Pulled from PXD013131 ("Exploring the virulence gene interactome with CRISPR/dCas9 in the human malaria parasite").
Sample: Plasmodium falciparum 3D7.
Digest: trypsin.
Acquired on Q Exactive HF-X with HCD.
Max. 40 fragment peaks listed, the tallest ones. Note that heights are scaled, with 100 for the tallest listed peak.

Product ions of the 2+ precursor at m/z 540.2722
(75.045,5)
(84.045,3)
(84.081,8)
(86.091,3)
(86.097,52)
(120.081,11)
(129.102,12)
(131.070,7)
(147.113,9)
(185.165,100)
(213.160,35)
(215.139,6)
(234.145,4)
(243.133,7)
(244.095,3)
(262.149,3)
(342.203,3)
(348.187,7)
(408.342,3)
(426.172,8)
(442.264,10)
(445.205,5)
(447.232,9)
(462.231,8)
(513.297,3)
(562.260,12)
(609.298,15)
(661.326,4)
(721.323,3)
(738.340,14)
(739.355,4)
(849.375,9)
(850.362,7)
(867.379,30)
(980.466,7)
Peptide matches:
1. VLEEFNNSK (confident)
PTMs: none | Formula: C47H74N12O17 | Mass error: +0.3 ppm | Share of listed intensity explained: 82% | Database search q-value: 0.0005 | From protein: 60S ribosomal protein L14, putative (PF3D7_1431700, Q8ILE8) | Residues whose order the peaks leave open: none
Peak labels: 84.045 = Imm-E-H2O; 84.081 = Imm-K-NH3; 86.097 = Imm-L/I; 120.081 = Imm-F; 129.102 = y1-H2O; 147.113 = y1; 185.165 = a2; 213.160 = b2; 215.139 = internal LE-CO; 234.145 = y2; 243.133 = internal LE; 342.203 = b3; 348.187 = y3; 445.205 = y4-NH3; 462.231 = y4; 609.298 = y5; 738.340 = y6; 849.375 = y7-H2O; 850.362 = y7-NH3; 867.379 = y7; 980.466 = y8